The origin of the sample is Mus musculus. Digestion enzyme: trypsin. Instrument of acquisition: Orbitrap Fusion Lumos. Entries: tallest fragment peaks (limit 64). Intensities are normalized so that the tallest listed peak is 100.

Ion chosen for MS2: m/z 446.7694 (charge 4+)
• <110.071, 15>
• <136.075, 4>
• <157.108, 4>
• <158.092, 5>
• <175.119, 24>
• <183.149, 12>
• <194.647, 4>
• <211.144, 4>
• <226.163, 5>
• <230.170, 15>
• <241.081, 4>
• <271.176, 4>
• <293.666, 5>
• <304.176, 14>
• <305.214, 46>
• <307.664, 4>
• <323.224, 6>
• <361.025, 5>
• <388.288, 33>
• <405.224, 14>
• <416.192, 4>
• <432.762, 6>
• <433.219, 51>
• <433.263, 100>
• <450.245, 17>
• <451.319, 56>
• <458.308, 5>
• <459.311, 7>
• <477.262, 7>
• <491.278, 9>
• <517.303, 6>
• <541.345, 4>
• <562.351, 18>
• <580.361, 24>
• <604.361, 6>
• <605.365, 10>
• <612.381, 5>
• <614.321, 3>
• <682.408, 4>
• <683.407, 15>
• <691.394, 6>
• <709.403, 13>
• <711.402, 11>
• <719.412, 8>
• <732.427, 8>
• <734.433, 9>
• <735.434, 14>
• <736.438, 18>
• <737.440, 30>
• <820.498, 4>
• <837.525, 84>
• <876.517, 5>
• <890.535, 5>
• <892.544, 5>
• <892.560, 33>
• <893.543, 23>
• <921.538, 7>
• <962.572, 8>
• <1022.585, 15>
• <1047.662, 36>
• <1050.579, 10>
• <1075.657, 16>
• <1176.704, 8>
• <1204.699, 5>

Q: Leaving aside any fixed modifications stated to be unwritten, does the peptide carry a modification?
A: Yes, the peptide is modified: a TMTpro tag on K4 and a TMTpro tag on K9.

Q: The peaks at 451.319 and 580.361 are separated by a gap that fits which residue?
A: A residue mass of 129.043, that of glutamate (E), matches the observed gap of 129.042.

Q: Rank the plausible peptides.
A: RFEK[+304.2071]PLEEK[+304.2071] 99%

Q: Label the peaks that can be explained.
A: b4²⁺ = 433.263, y1 = 451.319, b3 = 433.219, intact tag = 305.214, a6 = 1047.662, y2 = 580.361, y2-H2O = 562.351, b6 = 1075.657, b2 = 304.176, a3 = 405.224, y3 = 709.403, y7-NH3²⁺ = 732.427, b5 = 962.572, a7 = 1176.704, y3-H2O = 691.394, y1²⁺ = 226.163, b7 = 1204.699, b3-NH3 = 416.192

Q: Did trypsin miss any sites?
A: The missed-cleavage count is 1, with no cut after R1.

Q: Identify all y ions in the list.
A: y1, y2 and y3.